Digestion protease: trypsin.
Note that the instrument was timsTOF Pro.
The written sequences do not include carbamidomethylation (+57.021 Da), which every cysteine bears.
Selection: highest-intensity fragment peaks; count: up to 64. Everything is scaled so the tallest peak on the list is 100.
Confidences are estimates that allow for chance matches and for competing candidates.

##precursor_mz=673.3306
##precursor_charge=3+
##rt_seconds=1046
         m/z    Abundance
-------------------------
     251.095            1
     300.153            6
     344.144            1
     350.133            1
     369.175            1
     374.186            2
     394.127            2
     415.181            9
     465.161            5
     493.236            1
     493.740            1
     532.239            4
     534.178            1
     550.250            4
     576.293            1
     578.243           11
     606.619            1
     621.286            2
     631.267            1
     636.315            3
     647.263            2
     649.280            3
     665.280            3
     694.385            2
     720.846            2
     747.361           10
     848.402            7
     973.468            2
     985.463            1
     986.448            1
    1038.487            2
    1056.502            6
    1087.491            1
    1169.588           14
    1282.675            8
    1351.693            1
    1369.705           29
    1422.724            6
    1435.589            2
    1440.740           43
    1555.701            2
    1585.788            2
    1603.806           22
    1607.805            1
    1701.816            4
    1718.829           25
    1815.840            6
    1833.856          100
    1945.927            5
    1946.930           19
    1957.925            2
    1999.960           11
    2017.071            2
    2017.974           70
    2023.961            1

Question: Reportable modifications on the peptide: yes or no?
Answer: No reportable modification.

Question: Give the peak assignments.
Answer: 1833.856 -> y18 | 2017.974 -> prec | 1440.740 -> y15 | 1369.705 -> y14 | 1718.829 -> y17 | 1603.806 -> y16 | 1946.930 -> y19 | 1169.588 -> y12 | 578.243 -> b5 | 747.361 -> y8 | 415.181 -> b4 | 1282.675 -> y13 | 848.402 -> y9 | 300.153 -> b3 | 1422.724 -> y15-H2O | 1056.502 -> y11 | 1815.840 -> y18-H2O | 465.161 -> internal DDYA | 550.250 -> a5 | 1701.816 -> y17-NH3 | 649.280 -> b6 | 636.315 -> b12²⁺ | 1585.788 -> y16-H2O | 374.186 -> y8²⁺ | 621.286 -> a6 | 1038.487 -> y11-H2O | 1351.693 -> y14-H2O | 985.463 -> y10 | 493.740 -> y10²⁺ 13C | 576.293 -> y12-H2O²⁺ | 344.144 -> internal LDD | 350.133 -> internal DYA | 631.267 -> b6-H2O | 493.236 -> y10²⁺

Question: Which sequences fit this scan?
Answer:
- ALDDYASILAHTPSGSSANK (confident, 99%)

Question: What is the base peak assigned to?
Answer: Peak m/z 1833.856 -> y18: the last 18 residues (DDYASILAHTPSGSSANK), charge 1+.

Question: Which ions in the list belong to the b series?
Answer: b3, b4, b5, b6 and b12.

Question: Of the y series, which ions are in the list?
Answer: y8, y9, y10, y11, y12, y13, y14, y15, y16, y17, y18 and y19.

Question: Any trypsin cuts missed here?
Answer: Zero.